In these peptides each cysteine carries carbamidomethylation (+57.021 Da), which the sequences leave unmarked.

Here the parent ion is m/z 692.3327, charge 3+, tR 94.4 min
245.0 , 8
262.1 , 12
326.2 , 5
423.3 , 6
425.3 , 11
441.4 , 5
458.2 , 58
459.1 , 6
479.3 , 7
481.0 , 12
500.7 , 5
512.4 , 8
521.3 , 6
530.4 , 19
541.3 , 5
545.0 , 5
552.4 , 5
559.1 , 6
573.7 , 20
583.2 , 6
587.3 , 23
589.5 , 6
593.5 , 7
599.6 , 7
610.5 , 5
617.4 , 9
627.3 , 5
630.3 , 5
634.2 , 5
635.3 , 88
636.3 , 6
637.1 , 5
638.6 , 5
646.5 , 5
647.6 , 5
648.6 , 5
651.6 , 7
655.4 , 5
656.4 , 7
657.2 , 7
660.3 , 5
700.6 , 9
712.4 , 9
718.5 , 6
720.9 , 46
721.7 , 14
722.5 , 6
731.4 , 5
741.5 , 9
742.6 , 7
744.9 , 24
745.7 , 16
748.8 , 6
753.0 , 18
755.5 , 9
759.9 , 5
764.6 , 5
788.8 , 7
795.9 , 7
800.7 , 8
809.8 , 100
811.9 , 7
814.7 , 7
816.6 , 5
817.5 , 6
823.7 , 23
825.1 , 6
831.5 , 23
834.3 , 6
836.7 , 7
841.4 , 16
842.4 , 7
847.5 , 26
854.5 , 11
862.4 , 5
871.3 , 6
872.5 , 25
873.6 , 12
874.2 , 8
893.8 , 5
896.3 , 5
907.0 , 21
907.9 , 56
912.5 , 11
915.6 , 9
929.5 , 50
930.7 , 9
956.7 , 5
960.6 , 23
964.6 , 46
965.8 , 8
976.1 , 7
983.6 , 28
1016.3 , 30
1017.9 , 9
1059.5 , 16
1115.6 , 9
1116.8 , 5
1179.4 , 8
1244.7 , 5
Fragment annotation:
262.1 → y2
458.2 → y4
587.3 → y5
700.6 → y6
872.5 → y8
929.5 → y9
1016.3 → y10
1115.6 → y11
1244.7 → y12
635.3 → b5
831.5 → b7
960.6 → b8
481.0 → b8^2
1059.5 → b9
530.4 → b9^2
573.7 → b10^2
744.9 → b14^2
809.8 → b15^2
907.9 → b17^2
964.6 → b18^2
245.0 → y2-NH3
912.5 → y9-NH3
617.4 → b5-H2O
800.7 → b15-H2O^2
459.1 → y4 13C
636.3 → b5 13C
873.6 → y8 13C
Sequence: KYDDIPVEVSGGDIEPVNE
Certainty: 99%
Alternative assignments: none
Formula: C90H139N21O35
Mass error: +1.0 ppm
Share of listed intensity explained: 54%
Backbone bonds with an ion: 11 of 18
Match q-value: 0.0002
Neutral mass: 2073.976 Da
Residues whose order the peaks leave open: K1-I5, P6-V7, G12-D13, P16-V17

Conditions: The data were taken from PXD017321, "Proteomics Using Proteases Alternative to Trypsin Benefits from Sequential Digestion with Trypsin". Source species: Schizosaccharomyces pombe OY26. Fragmentation by CID; spectra measured on LTQ Orbitrap Elite. Expect fragment mass errors of up to 0.5 m/z.